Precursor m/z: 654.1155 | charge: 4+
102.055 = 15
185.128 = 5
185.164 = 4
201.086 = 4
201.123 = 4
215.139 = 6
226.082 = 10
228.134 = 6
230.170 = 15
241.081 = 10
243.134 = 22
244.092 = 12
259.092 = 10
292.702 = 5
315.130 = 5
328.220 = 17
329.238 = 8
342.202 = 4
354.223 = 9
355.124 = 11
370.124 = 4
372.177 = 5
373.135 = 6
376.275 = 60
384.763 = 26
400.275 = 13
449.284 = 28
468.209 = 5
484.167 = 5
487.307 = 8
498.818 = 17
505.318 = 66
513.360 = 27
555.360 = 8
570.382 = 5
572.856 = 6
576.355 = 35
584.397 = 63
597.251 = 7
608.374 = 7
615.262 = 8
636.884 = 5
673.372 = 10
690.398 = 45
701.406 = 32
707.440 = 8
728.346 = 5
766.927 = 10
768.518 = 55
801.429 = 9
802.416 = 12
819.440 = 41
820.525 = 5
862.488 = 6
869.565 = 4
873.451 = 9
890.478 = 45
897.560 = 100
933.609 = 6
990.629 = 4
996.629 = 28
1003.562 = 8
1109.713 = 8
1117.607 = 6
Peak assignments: imm E 102.055 | internal AI 185.128 | internal AE 201.086 | internal LE-CO 215.139 | internal EN-H2O 226.082 | internal NL 228.134 | tag ion 230.170 | internal EE-H2O 241.081 | internal LE 243.134 | internal EN 244.092 | internal EE 259.092 | internal AEN 315.130 | b(1) 329.238 | internal LEV 342.202 | internal EEN-H2O 355.124 | internal LEE 372.177 | internal EEN 373.135 | y(1) 376.275 | b(2) 400.275 | y(2)-H2O 487.307 | y(2) 505.318 | b(3) 513.360 | y(3) 576.355 | b(4) 584.397 | y(4)-NH3 673.372 | y(4) 690.398 | b(6) 768.518 | y(5)-H2O 801.429 | y(5)-NH3 802.416 | y(5) 819.440 | a(7) 869.565 | y(6)-NH3 873.451 | y(6) 890.478 | b(7) 897.560 | b(8) 996.629 | y(7) 1003.562 | b(9) 1109.713 | y(8) 1117.607
Candidate peptides:
  (+229.16)-VAIAALEVLEEENLAENAEK(+229.16), probability 99%
Modified residues: a TMT 6/10/11-plex tag on the N-terminus and a TMT 6/10/11-plex tag on K20
Precursor error: +0.5 ppm
Bonds covered: 16 of 19
Organism: Felis catus
Neutral mass: 2612.433 Da

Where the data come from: Organism of origin: Felis catus. Experimental condition: material: kidney medulla. The proteins underwent trypsin digestion. MS instrument: Orbitrap Fusion Lumos.